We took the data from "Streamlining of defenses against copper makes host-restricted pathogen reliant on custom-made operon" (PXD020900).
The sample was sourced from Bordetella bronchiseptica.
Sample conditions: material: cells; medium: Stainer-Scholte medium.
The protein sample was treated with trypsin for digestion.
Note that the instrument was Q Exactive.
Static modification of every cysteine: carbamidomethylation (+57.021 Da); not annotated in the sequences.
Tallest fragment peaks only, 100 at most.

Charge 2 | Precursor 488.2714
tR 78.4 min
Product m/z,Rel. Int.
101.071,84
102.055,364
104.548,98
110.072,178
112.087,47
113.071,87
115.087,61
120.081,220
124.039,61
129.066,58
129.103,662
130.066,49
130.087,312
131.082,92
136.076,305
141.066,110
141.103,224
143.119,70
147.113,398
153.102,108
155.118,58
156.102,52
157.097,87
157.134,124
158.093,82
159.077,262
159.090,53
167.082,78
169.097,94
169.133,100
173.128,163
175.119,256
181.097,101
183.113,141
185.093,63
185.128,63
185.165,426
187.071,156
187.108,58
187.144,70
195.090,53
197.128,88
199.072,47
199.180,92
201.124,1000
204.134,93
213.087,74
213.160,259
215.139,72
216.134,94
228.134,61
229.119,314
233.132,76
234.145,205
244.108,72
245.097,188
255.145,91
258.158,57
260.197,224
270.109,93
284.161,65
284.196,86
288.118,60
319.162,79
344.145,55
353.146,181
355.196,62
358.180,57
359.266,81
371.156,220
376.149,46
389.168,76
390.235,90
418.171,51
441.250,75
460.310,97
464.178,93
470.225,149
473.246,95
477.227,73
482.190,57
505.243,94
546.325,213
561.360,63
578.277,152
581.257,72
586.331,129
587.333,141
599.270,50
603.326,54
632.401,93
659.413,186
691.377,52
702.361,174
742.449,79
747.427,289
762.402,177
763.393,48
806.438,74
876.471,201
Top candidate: VEDATTVLK 0.99
Molecular formula: C42H74N10O16
Error: -0.2 ppm
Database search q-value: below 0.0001
Protein match: 30S ribosomal protein S1 (rpsA, A0ABR4RBB5)
Labelled peaks:
147.113 → y1
260.197 → y2
359.266 → y3
460.310 → y4
561.360 → y5
632.401 → y6
747.427 → y7
876.471 → y8
229.119 → b2
344.145 → b3
129.103 → y1-H2O
130.087 → y1-NH3
599.270 → b6-H2O
201.124 → a2
270.109 → internal-DAT-H2O
288.118 → internal-DAT
389.168 → internal-DATT
102.055 → immonium E